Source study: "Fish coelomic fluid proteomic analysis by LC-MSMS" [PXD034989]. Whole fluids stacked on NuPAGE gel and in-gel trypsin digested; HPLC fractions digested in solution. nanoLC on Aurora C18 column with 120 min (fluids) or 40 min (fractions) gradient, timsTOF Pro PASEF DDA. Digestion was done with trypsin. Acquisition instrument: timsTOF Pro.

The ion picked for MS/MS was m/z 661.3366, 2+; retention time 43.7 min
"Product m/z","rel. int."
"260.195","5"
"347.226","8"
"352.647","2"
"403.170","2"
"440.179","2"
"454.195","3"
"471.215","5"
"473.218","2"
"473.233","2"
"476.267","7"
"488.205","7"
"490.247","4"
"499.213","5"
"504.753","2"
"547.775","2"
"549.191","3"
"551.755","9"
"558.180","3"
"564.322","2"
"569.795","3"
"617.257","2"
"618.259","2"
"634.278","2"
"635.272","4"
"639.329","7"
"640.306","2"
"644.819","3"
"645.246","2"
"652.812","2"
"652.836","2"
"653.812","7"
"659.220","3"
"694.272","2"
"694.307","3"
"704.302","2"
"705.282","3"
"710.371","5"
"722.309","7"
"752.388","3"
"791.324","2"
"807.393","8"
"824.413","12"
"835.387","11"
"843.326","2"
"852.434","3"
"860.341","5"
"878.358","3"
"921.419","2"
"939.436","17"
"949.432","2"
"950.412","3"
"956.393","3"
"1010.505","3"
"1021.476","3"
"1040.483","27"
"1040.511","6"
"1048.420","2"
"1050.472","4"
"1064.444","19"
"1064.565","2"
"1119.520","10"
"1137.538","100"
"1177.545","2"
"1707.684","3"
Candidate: ALPTDNAYESLK [0.99]
PTMs: none
Error: +1.9 ppm
Backbone bonds with an ion: 9 of 11
Neutral mass: 1320.659 Da
Residues whose order the peaks leave open: A1-L2, L11-K12
Matched peaks: y10 (1137.538), y9 (1040.483), y8 (939.436), y7 (824.413), y10-H2O (1119.520), y3 (347.226), y7-NH3 (807.393), y4 (476.267), y5 (639.329), y6 (710.371), int(PTDNA) (499.213), y2 (260.195), y8-H2O (921.419), p-NH3^2 (652.812)
Probable second peptide in the scan: RDTDFSINDLK, charge 2, m/z 662.33; its peaks: b4 (488.205), b5 (635.272), b6 (722.309), b7 (835.387), b8 (949.432), b10 (1177.545)